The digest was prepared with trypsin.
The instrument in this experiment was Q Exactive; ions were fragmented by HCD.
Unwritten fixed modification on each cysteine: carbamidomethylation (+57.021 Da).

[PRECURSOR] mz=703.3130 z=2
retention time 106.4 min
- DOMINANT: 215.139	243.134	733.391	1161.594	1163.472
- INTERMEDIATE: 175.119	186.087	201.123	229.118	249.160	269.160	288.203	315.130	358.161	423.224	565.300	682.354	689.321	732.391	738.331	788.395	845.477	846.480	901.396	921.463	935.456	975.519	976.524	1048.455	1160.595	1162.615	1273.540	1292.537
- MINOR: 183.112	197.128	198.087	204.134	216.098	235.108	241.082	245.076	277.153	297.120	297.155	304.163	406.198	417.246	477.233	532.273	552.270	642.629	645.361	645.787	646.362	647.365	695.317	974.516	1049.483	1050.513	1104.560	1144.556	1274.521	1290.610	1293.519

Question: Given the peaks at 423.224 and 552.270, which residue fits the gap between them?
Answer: The distance between the peaks is 129.046, which fits the residue mass of glutamate (E), 129.043.

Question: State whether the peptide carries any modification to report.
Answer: None.

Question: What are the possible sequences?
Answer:
1. LEDFYGEEFEK (0.99)

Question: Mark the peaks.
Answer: {"a2": 215.14, "b2": 243.13, "b3": 358.16, "y3-NH3": 406.20, "y3": 423.22, "y4": 552.27, "y6": 738.33, "y7": 901.40, "y8": 1048.46, "y10-H2O": 1274.52, "y10": 1292.54}

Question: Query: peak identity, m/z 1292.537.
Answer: m/z: 1292.537 | Ion: y10 | Description: the last 10 residues (EDFYGEEFEK), charge 1+

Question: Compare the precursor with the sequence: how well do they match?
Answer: theoretical_mz=703.3115; error=+2.1 ppm.

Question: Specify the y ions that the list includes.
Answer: y3, y4, y6, y7, y8 and y10.

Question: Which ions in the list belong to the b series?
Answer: b2 and b3.